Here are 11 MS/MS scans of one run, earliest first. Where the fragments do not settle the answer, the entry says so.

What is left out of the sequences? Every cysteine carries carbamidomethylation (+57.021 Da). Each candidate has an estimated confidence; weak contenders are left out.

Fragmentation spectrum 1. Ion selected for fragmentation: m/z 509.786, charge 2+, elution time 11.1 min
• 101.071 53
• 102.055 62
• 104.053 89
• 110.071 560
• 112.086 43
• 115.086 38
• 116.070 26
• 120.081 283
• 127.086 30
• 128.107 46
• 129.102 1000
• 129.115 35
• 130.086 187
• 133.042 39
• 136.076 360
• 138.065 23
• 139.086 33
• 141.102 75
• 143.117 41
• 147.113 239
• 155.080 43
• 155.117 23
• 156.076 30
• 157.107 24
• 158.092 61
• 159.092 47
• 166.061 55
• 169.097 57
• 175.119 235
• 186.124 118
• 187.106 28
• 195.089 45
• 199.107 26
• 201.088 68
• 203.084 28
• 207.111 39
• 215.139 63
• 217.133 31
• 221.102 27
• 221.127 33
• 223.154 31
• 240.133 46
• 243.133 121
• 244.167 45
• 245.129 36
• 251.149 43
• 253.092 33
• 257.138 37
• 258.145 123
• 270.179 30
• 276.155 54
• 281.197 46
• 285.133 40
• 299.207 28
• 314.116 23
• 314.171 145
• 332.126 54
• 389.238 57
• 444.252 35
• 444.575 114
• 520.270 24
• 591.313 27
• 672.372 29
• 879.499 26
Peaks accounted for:
  147.113 y1
  276.155 y2
  389.238 y3
  520.270 y4
  591.313 y5
  186.124 b2
  299.207 b3
  129.102 y1-18
  130.086 y1-17
  258.145 y2-18
  169.097 b2-17
  281.197 b3-18
  102.055 imm E
  104.053 imm M
Assignment: GKLEAMLEK
Confidence in the match: secure
Backbone bonds with an ion: 7 of 8

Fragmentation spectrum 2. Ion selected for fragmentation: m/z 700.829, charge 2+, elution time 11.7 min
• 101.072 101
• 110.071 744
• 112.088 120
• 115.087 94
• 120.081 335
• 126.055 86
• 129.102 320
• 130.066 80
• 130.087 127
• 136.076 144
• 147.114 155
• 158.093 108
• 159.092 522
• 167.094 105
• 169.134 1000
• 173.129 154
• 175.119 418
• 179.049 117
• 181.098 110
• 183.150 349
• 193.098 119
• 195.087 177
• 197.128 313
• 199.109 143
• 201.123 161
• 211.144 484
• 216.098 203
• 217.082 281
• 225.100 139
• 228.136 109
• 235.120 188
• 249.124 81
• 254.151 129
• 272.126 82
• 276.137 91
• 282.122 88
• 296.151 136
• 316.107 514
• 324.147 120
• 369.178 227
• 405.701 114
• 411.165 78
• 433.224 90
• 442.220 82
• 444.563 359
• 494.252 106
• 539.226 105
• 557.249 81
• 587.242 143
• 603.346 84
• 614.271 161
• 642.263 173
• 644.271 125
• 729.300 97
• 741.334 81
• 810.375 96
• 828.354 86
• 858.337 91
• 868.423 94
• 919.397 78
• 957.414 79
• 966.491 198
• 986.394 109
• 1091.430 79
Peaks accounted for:
  587.242 y5
  644.271 y6
  919.397 y8
  1091.430 y10
  211.144 b2
  216.098 y2-18
  217.082 y2-17
  183.150 a2
  254.151 PVG internal
  272.126 VGD internal
  282.122 GHS internal
  369.178 PVGD internal
  411.165 GHSE internal
  101.072 imm Q
  110.071 imm H
  120.081 imm F
Assignment: LPVGDFQGHSEQS
Confidence in the match: favoured

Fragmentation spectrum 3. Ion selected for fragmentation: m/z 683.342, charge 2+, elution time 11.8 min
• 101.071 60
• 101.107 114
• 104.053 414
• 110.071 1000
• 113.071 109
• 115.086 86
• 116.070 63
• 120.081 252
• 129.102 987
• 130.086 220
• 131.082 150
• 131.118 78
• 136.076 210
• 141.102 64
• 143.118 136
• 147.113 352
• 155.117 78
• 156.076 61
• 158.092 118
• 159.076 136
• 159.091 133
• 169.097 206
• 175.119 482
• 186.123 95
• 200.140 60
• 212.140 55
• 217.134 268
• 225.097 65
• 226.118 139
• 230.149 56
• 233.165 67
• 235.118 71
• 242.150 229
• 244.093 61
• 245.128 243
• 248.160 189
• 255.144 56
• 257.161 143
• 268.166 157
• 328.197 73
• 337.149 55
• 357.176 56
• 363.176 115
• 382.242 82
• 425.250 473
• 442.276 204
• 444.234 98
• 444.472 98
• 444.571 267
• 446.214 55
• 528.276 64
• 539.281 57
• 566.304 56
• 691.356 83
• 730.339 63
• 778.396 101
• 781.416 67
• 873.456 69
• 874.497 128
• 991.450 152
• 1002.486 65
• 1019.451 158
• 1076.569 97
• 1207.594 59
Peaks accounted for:
  147.113 y1
  248.160 y2
  874.497 y7
  1076.569 y9
  1207.594 y10
  159.076 b2
  1019.451 b9
  129.102 y1-18
  130.086 y1-17
  230.149 y2-18
  131.082 a2
  991.450 a9
  101.107 imm K
  104.053 imm M
Assignment: GTMSDLREEVTK
Confidence in the match: secure
Backbone bonds with an ion: 6 of 11

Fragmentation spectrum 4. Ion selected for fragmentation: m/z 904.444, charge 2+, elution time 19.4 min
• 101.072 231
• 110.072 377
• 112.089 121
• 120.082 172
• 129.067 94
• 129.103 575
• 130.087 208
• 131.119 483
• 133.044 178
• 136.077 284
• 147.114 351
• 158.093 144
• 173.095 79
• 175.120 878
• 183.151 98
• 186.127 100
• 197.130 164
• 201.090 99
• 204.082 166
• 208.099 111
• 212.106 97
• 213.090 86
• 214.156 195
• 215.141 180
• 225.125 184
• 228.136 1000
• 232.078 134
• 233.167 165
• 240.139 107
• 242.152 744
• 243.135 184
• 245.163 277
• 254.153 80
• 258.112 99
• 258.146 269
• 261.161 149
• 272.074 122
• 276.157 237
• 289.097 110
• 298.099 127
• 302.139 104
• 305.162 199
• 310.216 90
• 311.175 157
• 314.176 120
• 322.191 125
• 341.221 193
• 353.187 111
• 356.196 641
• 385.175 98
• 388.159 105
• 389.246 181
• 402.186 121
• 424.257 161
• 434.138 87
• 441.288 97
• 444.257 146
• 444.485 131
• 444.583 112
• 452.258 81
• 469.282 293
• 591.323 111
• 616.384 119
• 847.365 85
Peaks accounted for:
  147.114 y1
  276.157 y2
  389.246 y3
  591.323 y5
  242.152 b2
  402.186 b3
  129.103 y1-18
  130.087 y1-17
  258.146 y2-18
  225.125 b2-17
  214.156 a2
  101.072 imm Q
  133.044 imm C(cam)
Assignment: LQCASDDGKLEAMLEK
Confidence in the match: favoured

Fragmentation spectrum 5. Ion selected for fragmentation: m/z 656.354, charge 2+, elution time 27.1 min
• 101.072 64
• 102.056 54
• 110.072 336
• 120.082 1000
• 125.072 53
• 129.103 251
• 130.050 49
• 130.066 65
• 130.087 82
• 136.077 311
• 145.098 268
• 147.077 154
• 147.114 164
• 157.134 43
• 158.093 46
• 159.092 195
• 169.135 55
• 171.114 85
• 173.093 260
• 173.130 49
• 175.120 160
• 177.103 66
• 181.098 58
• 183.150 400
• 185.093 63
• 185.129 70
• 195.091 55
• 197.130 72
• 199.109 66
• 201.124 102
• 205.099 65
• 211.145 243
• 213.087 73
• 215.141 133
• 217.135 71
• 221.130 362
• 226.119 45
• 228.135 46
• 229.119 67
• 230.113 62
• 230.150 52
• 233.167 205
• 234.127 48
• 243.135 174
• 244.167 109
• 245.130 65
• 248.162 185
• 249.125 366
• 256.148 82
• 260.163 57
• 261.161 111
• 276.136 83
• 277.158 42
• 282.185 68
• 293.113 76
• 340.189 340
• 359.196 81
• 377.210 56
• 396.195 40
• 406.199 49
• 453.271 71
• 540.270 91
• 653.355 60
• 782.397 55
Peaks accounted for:
  147.114 y1
  248.162 y2
  377.210 y3
  540.270 y4
  653.355 y5
  782.397 y6
  173.093 b2
  129.103 y1-18
  130.087 y1-17
  230.150 y2-18
  359.196 y3-18
  145.098 a2
  340.189 PIE internal
  406.199 EIY internal
  453.271 PIEI internal
  102.056 imm E
  120.082 imm F
  136.077 imm Y
Assignment: TAFPIEIYETK
Confidence in the match: secure
Backbone bonds with an ion: 7 of 10

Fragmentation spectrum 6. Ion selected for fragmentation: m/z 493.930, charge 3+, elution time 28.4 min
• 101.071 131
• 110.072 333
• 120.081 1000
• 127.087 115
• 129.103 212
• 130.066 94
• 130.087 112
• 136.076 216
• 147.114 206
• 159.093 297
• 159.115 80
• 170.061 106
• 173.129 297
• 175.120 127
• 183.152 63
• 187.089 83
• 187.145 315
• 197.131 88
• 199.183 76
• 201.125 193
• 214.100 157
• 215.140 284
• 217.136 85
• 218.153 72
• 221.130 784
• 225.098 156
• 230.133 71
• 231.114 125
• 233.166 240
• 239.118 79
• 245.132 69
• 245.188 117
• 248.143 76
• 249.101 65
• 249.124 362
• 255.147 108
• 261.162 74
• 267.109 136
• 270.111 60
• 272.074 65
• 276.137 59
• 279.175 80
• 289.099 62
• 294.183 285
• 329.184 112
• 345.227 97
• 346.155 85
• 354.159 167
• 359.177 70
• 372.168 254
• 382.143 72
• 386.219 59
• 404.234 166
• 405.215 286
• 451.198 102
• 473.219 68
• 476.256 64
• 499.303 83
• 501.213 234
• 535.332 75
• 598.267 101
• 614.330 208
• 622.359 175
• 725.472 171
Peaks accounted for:
  147.114 y1
  294.183 y2
  535.332 y4
  622.359 y5
  372.168 b3
  501.213 b4
  598.267 b5
  129.103 y1-18
  130.087 y1-17
  404.234 y3-18
  405.215 y3-17
  614.330 y10-18^2
  354.159 b3-18
  473.219 a4
  329.184 SIQ internal
  451.198 SHEP internal
  476.256 SIQF internal
  101.071 imm Q
  110.072 imm H
  120.081 imm F
Assignment: FSHEPFLSIQFK
Confidence in the match: secure
Backbone bonds with an ion: 7 of 11

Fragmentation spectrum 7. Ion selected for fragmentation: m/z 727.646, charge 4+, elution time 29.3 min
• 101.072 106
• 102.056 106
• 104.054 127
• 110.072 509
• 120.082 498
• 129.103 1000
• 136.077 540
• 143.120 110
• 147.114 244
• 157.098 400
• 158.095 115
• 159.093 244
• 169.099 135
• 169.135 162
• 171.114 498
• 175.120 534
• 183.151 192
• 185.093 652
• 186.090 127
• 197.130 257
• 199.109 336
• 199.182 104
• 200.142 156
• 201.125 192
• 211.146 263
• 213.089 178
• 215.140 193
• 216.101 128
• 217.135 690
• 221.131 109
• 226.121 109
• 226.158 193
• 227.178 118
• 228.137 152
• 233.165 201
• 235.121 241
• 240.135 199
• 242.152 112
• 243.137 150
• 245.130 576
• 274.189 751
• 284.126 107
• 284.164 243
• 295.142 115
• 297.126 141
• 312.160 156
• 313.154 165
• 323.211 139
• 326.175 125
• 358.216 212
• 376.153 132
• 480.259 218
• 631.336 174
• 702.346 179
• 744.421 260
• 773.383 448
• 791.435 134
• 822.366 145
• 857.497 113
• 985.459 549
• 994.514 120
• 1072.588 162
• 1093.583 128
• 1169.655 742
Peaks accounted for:
  175.120 y1
  274.189 y2
  702.346 y6
  773.383 y7
  985.459 y9
  199.109 b2
  158.095 y1-17
  171.114 a2
  284.126 PDA internal
  323.211 PPK internal
  358.216 LPF internal
  102.056 imm E
  120.082 imm F
Assignment: TPPKPITGDSVLPFLTEKPDAPTDDVR as its M+1 isotope
Confidence in the match: probable
Backbone bonds with an ion: 6 of 26

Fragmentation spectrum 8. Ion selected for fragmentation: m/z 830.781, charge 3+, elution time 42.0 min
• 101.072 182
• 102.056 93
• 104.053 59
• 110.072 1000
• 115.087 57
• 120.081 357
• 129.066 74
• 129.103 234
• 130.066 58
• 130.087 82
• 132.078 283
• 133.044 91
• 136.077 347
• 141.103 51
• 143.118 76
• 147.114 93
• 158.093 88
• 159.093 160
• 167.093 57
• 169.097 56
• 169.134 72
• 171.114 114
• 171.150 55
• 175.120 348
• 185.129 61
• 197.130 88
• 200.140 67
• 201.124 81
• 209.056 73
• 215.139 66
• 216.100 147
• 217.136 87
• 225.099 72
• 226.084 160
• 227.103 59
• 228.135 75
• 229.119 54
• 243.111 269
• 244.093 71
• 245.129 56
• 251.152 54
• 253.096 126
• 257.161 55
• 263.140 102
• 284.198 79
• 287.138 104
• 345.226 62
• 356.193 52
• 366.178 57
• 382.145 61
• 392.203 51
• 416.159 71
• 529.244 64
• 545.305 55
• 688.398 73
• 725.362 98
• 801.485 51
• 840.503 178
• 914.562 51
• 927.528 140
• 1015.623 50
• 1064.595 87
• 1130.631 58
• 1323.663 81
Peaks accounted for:
  175.120 y1
  345.226 y3
  545.305 y5
  840.503 y8
  927.528 y9
  1064.595 y10
  1323.663 y12
  243.111 b2
  356.193 b3
  158.093 y1-17
  257.161 y2-17
  229.119 y4-17^2
  225.099 b2-18
  226.084 b2-17
  143.118 LG-28 internal
  169.134 PV-28 internal
  171.114 LG internal
  197.130 PV internal
  253.096 HD internal
  284.198 LGL internal
  366.178 HDI internal
  416.159 YHD internal
  529.244 LYHD internal
  101.072 imm Q
  102.056 imm E
  104.053 imm M
  110.072 imm H
  136.077 imm Y
Assignment: NQLGLLYHDIMQHSPVVAEAVR
Confidence in the match: probable
Backbone bonds with an ion: 9 of 21

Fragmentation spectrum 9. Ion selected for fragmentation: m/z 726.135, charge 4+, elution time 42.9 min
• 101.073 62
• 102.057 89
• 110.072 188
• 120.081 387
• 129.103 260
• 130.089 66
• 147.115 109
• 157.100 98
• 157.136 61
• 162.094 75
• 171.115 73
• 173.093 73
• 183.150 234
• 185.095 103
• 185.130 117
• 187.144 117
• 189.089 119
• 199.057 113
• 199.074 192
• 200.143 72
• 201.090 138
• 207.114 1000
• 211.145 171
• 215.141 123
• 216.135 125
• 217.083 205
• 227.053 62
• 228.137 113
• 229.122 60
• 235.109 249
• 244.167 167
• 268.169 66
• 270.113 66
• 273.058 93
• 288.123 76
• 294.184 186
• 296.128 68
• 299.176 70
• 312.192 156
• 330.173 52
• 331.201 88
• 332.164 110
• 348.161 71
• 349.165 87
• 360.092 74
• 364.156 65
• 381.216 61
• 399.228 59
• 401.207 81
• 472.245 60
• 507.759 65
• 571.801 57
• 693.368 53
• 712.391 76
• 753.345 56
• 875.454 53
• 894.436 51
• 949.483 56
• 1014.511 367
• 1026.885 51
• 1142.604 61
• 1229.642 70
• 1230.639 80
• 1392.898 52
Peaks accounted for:
  147.115 y1
  244.167 y2
  331.201 y3
  1014.511 y9
  507.759 y9^2
  1142.604 y10
  571.801 y10^2
  1229.642 y11
  235.109 b2
  364.156 b3
  875.454 b8
  129.103 y1-18
  130.089 y1-17
  157.100 y3-18^2
  207.114 a2
  270.113 ATD-18 internal
  288.123 ATD internal
  294.184 PLT-18 internal
  299.176 AVQ internal
  312.192 PLT internal
  399.228 SPLT internal
  401.207 LATD internal
  101.073 imm Q
  102.057 imm E
  110.072 imm H
  120.081 imm F
  1230.639 y11+i
Assignment: SFESPLTLATDLAVQVSKPGHTYQSPK
Confidence in the match: probable
Backbone bonds with an ion: 9 of 26

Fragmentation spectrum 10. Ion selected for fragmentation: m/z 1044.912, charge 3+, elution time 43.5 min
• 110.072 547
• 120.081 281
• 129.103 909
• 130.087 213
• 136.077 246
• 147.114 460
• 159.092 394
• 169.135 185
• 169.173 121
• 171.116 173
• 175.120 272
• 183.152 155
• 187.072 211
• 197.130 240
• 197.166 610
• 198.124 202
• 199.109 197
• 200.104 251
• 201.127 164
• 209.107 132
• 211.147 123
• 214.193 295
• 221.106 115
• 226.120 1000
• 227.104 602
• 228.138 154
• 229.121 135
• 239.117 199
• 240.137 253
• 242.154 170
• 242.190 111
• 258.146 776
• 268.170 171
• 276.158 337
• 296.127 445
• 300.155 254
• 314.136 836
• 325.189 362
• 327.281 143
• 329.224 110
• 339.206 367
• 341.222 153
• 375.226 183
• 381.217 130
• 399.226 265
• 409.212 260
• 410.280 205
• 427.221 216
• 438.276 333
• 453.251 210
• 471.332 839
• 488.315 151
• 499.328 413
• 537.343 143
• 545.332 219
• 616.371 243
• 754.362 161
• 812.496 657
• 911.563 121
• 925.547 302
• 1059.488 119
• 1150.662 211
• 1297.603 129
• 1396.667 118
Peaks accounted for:
  147.114 y1
  276.158 y2
  375.226 y3
  488.315 y4
  545.332 y5
  616.371 y6
  812.496 y8
  911.563 y9
  242.190 b2
  329.224 b3
  499.328 b5
  925.547 b9
  1150.662 b11
  129.103 y1-18
  130.087 y1-17
  258.146 y2-18
  214.193 a2
  471.332 a5
  228.138 VAG internal
  242.154 AGL internal
  268.170 GLP internal
  296.127 PES-18 internal
  314.136 PES internal
  325.189 PVAG internal
  339.206 LPQ internal
  341.222 VAGL internal
  399.226 GLVE internal
  427.221 LPES internal
  438.276 PVAGL internal
  453.251 PQIN internal
  537.343 PVAGLV internal
  754.362 PQINWD internal
  110.072 imm H
  136.077 imm Y
  159.092 imm W
Assignment: KISGLPESLPQINWDAYAHTVPVAGLVEK
Confidence in the match: probable
Backbone bonds with an ion: 13 of 28

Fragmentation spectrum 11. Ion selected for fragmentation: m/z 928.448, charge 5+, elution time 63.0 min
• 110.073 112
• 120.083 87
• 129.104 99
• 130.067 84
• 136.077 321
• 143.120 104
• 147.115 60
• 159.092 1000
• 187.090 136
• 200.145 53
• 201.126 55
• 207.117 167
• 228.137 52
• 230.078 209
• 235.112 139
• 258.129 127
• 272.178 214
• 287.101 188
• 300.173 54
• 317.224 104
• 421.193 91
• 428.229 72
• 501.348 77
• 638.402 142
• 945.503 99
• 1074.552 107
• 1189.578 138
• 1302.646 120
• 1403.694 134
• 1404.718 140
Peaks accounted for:
  147.115 y1
  317.224 y3
  501.348 y5
  638.402 y6
  945.503 y8
  1074.552 y9
  1189.578 y10
  1302.646 y11
  1403.694 y12
  235.112 b2
  421.193 b3
  129.104 y1-18
  207.117 a2
  228.137 LN internal
  230.078 ND internal
  258.129 AW internal
  272.178 WL-28 internal
  287.101 NDG internal
  300.173 WL internal
  110.073 imm H
  120.083 imm F
  136.077 imm Y
  159.092 imm W
Assignment: YAWLNDGITEDEVSHWLDKYDLN[Deamidated]GDGNITLDEFCHALGLK
Confidence in the match: uncertain
Other contenders: YAWLNDGITEDEVSHWLDKYDLNGDGNITLDEFCHALGLK as its M+1 isotope, outside chance; YAWLN[Deamidated]DGITEDEVSHWLDKYDLNGDGNITLDEFCHALGLK, outside chance; YAWLNDGITEDEVSHWLDKYDLNGDGN[Deamidated]ITLDEFCHALGLK, outside chance
Deamidation and a 13C precursor both add about 1 Da.

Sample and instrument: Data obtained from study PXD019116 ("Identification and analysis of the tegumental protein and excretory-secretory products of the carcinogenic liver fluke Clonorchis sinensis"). The study covers Rattus norvegicus and Clonorchis sinensis. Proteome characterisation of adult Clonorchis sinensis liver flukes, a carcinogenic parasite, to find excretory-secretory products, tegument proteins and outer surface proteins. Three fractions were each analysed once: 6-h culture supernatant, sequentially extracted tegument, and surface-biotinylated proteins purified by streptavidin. Sample conditions: time: adult stage. Enzymatic digestion was performed using trypsin. Measured on LTQ Orbitrap Elite.